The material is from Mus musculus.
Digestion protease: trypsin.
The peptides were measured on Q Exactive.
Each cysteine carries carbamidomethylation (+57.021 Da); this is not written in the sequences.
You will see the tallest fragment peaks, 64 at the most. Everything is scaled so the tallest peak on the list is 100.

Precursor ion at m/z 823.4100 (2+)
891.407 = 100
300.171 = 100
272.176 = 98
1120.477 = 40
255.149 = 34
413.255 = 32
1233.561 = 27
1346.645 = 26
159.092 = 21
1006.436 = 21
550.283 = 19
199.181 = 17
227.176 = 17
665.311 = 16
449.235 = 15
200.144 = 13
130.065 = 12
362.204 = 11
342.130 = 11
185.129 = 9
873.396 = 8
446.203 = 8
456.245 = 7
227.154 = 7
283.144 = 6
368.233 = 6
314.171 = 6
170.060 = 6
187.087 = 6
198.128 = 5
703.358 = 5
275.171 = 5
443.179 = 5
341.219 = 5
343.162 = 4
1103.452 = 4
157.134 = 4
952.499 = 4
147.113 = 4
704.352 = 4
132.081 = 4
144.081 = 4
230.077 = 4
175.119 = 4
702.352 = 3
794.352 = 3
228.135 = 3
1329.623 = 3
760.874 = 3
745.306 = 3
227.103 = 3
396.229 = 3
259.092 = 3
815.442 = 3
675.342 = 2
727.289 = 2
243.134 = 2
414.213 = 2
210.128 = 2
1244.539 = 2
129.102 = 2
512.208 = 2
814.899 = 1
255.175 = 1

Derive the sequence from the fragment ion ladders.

In neutral form, the 2+ precursor at m/z 823.4100 has a mass of 1644.805 Da.

For the y series, read from the C-terminus and start from water plus a proton (19.018):
y1 147.113: +128.095 = K
y 275.171: +128.058 = a gap consistent with Q, or A + G
y 362.204: +87.033 = S
y 449.235: +87.031 = S
y 550.283: +101.048 = T
y 665.311: +115.028 = D
y 794.352: +129.041 = E
y 891.407: +97.055 = P
y 1006.436: +115.029 = D
y 1120.477: +114.041 = N
y 1233.561: +113.084 = L/I
y 1346.645: +113.084 = L/I
Step from the last y ion to MH+: 299.17 = a gap consistent with L/I + W

The b ions, taken from the N-terminus, build up from a proton (1.007):
b2 300.171: +299.164 = a gap consistent with L/I + W
b3 413.255: +113.084 = L/I

These steps get as far as [299.164]LLNDPEDTSS[128.058]K, leaving the gaps open. Mass does not tell L from I, so L stands for either.

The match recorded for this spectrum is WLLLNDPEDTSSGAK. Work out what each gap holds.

Gap 299.164 -> WL (299.163)
Gap 128.058 -> GA (128.059)
Peptide mass: 1644.800 Da (calculated).

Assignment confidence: 99%
Labelled peaks:
- y(9), 891.41
- b(2), 300.17
- a(2), 272.18
- y(11), 1120.48
- b(3), 413.26
- y(12), 1233.56
- y(13), 1346.65
- immonium W, 159.09
- y(10), 1006.44
- y(6), 550.28
- int. LL-CO, 199.18
- int. LL, 227.18
- y(7), 665.31
- y(5), 449.24
- y(4), 362.20
- int. DPE, 342.13
- y(9)-H2O, 873.40
- y(9)++, 446.20
- int. LLND, 456.25
- y(3), 275.17
- int. PEDT, 443.18
- int. LLN, 341.22
- int. LND, 343.16
- y(11)-NH3, 1103.45
- y(1), 147.11
- int. ND, 230.08
- y(8), 794.35
- int. LN, 228.14
- y(13)-NH3, 1329.62
- int. PE, 227.10
- y(1)-H2O, 129.10
- parent-NH3++, 814.90